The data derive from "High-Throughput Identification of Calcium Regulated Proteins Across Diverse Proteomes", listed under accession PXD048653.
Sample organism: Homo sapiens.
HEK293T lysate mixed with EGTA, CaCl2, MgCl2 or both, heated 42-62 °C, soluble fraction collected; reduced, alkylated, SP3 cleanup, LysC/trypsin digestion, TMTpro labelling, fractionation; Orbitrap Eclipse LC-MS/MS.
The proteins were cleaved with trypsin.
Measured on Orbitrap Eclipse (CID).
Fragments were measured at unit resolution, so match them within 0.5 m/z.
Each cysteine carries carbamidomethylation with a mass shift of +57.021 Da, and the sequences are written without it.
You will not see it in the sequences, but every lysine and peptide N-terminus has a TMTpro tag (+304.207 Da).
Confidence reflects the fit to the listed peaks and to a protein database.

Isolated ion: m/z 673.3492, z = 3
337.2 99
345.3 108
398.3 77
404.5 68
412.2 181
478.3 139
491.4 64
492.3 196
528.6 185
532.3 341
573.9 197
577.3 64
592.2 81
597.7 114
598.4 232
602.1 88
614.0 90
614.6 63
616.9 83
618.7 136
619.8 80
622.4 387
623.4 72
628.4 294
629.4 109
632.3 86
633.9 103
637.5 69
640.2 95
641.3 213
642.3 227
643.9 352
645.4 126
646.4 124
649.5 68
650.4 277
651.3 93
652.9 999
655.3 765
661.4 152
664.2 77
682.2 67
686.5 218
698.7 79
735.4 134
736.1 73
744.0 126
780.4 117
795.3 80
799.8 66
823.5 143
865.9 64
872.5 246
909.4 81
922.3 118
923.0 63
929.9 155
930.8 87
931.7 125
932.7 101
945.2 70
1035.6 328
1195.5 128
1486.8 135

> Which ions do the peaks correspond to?
345.3 is y3 | 622.4 is y5 | 735.4 is y6 | 872.5 is y7 | 1035.6 is y8 | 1195.5 is y9 | 598.4 is y9++ | 1486.8 is y12 | 744.0 is y12++ | 404.5 is b1 | 532.3 is b2 | 686.5 is b4 | 823.5 is b5 | 412.2 is b5++ | 492.3 is b6++ | 573.9 is b7++ | 642.3 is b8++ | 780.4 is b10++ | 865.9 is b12++ | 623.4 is y5 isotope

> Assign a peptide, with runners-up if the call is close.
VQPGHCYHLYNGLR
Confidence: near certain, 99%

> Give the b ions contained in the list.
b1, b2, b4, b5, b6, b7, b8, b10 and b12.

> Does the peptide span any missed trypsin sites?
No missed sites.

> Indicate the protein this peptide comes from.
ATP-dependent DNA/RNA helicase DHX36 (DHX36, Q9H2U1), residues 606 to 619.